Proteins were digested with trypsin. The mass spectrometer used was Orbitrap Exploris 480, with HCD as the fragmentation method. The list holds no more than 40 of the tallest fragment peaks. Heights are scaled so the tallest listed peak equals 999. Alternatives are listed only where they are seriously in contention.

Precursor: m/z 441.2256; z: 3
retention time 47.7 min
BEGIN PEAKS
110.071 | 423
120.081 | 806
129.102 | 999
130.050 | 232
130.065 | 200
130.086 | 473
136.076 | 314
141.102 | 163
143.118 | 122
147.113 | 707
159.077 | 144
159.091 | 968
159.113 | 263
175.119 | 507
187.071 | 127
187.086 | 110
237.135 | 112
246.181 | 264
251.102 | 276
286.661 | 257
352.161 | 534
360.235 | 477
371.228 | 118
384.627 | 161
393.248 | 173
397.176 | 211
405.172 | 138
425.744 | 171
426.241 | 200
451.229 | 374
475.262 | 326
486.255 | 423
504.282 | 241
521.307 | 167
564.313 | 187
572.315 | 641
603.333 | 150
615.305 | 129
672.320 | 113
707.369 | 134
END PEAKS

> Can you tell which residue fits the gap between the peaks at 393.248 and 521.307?
The gap amounts to 128.059; the matching residue is glutamine (Q) at residue mass 128.059.

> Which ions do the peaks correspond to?
| m/z | ion |
|---|---|
| 120.08 | Imm-F |
| 129.10 | y1-18 |
| 130.09 | y1-17 |
| 147.11 | y1 |
| 246.18 | y2 |
| 371.23 | b3 |
| 393.25 | y3 |
| 486.26 | b4 |
| 504.28 | y4-17 |
| 521.31 | y4 |
| 672.32 | b6 |
| 707.37 | y6 |

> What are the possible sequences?
KLEDEGEQFVK
Confidence: 99%